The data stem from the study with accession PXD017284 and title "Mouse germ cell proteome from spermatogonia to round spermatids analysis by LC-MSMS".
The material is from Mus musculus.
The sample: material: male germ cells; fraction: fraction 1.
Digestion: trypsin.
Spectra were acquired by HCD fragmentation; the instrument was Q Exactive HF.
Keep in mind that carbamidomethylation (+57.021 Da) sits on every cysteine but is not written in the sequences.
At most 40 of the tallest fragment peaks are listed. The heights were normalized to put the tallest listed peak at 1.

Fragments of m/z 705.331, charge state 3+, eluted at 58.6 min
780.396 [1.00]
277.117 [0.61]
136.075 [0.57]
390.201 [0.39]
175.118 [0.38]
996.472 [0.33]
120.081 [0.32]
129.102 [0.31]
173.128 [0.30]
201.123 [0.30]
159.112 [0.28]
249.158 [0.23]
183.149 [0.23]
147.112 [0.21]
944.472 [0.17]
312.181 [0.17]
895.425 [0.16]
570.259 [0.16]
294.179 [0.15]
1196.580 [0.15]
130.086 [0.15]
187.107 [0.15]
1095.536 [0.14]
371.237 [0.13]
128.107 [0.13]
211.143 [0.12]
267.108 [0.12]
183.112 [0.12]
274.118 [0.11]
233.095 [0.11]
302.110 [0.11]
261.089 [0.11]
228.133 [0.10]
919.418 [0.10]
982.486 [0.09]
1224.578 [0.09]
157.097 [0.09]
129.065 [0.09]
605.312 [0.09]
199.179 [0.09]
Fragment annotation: 175.118 is y1, 312.181 is y2, 570.259 is y4, 780.396 is y6, 895.425 is y7, 996.472 is y8, 1095.536 is y9, 1196.580 is y10, 201.123 is b2, 277.117 is y4-NH3++, 183.112 is b2-H2O, 173.128 is a2, 183.149 is int PL-CO, 211.143 is int PL, 233.095 is int TM, 261.089 is int ME, 267.108 is int EH
Leading candidate: VTMECSPLTVTDPIEEHR, almost certain, 99%
Mods: only the fixed ones
Formula: C88H144N24O32S2
Monoisotopic mass: 2112.9820 Da
Intensity explained: 52%
Bonds covered: 9 of 17
Protein match: Kinesin-like protein KIF2C (Kif2c, Q922S8)
Organism: Mus musculus
Stretches of unproven order: V1-T2, M3-L8, P13-I14